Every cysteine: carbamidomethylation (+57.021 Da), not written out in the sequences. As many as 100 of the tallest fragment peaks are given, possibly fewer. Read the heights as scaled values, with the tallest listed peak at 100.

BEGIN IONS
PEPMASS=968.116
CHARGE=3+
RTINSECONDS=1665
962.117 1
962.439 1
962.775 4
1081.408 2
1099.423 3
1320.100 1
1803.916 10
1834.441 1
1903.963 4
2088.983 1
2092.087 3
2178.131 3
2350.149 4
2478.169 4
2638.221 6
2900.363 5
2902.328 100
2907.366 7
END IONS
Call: YTCQGN(deam)SWTPPISNSLTCEKDTLTK - 0.45; else YTCQ(deam)GNSWTPPISNSLTCEKDTLTK - 0.10; else none of these - 0.45
Measured neutral mass: 2901.326 Da
Annotation (top candidate): 962.117 = prec-H2O³⁺ | 962.439 = prec-NH3³⁺ | 962.775 = prec-NH3³⁺+i | 1081.408 = b9-H2O | 1099.423 = b9 | 1803.916 = y16 | 2350.149 = y21 | 2478.169 = y22 | 2638.221 = y23 | 2902.328 = prec

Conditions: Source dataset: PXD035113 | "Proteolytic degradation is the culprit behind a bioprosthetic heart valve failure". This sample is of Homo sapiens origin. The sample was digested using trypsin. Source instrument: maXis.